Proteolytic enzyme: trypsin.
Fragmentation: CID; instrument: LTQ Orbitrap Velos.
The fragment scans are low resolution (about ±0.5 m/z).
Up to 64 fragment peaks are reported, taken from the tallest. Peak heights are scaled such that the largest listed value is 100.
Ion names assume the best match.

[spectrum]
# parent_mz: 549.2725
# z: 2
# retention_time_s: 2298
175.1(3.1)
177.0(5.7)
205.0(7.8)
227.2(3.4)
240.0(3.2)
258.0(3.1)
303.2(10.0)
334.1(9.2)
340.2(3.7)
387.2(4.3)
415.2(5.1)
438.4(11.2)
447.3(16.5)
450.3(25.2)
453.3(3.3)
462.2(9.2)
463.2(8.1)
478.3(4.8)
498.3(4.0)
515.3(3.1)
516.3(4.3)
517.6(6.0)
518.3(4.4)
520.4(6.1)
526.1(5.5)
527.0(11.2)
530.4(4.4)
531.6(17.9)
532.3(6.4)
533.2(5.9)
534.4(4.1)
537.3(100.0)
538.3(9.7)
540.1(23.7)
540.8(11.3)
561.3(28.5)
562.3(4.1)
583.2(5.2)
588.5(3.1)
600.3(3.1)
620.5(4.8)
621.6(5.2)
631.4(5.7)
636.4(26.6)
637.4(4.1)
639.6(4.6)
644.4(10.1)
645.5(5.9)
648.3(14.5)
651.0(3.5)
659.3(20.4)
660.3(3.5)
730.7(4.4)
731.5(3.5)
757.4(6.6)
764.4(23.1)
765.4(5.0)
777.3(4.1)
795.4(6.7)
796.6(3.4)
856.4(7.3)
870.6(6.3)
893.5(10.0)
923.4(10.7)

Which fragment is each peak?
m/z 175.1: y1+ +R
m/z 303.2: y2+ +Q
m/z 450.3: y3+ +F
m/z 537.3: y4+ +S
m/z 636.4: y5+ +V
m/z 764.4: y6+ +Q
m/z 893.5: y7+ +E
m/z 447.3: y7++
m/z 205.0: b2+ +GF
m/z 334.1: b3+ +E
m/z 462.2: b4+ +Q
m/z 561.3: b5+ +V
m/z 648.3: b6+ +S
m/z 795.4: b7+ +F
m/z 923.4: b8+ +Q
m/z 438.4: y7-H2O++
m/z 777.3: b7-H2O+
m/z 177.0: a2+
m/z 540.1: prec-H2O++
m/z 538.3: y4+ 13C
m/z 562.3: b5+ 13C
m/z 637.4: y5+ 13C
m/z 765.4: y6+ 13C

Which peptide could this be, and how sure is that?
GFEQVSFQR - 99%